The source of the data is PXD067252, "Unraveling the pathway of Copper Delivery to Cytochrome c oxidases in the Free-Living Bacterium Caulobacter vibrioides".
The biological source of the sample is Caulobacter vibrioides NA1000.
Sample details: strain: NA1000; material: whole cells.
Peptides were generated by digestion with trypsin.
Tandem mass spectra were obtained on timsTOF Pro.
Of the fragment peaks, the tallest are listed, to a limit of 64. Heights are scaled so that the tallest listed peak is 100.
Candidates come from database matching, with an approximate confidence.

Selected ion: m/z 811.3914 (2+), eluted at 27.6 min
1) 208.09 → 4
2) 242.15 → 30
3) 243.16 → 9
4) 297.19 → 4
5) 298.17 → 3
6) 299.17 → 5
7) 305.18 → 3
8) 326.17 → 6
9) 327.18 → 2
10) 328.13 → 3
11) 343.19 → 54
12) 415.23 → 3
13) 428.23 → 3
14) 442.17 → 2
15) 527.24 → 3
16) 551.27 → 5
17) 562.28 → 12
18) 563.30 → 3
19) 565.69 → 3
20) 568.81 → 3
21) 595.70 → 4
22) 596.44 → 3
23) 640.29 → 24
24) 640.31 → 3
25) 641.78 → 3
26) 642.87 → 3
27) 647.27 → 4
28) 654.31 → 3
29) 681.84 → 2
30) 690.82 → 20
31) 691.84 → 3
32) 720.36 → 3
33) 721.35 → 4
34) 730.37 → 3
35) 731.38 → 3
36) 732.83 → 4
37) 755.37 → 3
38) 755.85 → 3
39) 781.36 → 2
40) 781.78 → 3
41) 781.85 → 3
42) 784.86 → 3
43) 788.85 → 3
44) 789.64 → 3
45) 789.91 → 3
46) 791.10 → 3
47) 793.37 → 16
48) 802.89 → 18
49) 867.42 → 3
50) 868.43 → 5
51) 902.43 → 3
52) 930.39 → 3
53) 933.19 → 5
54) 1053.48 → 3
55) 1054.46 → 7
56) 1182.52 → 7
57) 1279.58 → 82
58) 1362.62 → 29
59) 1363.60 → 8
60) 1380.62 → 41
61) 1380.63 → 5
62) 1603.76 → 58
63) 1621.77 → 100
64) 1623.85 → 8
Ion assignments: 242.15 -> b2; 305.18 -> y3; 326.17 -> b3-NH3; 343.19 -> b3; 415.23 -> y4-H2O; 527.24 -> y10++; 562.28 -> y5; 640.29 -> y12++; 647.27 -> int. PEGEFS; 690.82 -> y13++; 720.36 -> y7; 755.37 -> b7; 867.42 -> y8; 902.43 -> b8; 1053.48 -> y10; 1182.52 -> y11; 1279.58 -> y12; 1362.62 -> y13-H2O; 1363.60 -> y13-NH3; 1380.63 -> y13; 1621.77 -> prec
Candidate sequences:
- IQTPEGEFSAEQASK - 99%
Modifications: none
Elemental formula: C69H108N18O27
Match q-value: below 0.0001
Source protein: beta-glucosidase (CCNA_03149, A0A0H3CBJ4)
Protein positions: 79-93
Taxon: Caulobacter vibrioides
Precursor neutral mass: 1620.768 Da